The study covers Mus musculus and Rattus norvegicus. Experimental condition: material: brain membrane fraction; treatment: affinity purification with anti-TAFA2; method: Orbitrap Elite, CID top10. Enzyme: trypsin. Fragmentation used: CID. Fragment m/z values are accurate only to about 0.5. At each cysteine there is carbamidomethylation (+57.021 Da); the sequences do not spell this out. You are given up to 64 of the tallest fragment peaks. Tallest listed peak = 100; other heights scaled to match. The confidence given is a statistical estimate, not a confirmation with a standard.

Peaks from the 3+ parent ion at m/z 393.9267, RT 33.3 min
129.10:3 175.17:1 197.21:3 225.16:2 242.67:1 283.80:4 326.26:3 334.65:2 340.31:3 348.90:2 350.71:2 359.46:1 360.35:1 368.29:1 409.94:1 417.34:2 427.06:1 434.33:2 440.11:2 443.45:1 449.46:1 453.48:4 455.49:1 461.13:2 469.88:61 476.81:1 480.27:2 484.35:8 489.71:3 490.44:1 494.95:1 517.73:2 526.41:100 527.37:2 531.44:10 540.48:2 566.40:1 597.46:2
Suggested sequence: KLANRIPIVR
Reliability: very strong, 99%
Not ruled out: none close
Modified residues: none | Elemental formula: C53H98N18O12 | Theoretical neutral mass: 1178.7612 Da | Error: -2.4 ppm | Explained intensity: 70% | Backbone bonds with an ion: 4 of 9 | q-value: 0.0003
Annotated peaks: 434.33 y7(2+), 469.88 y8(2+), 484.35 y4, 526.41 y9(2+)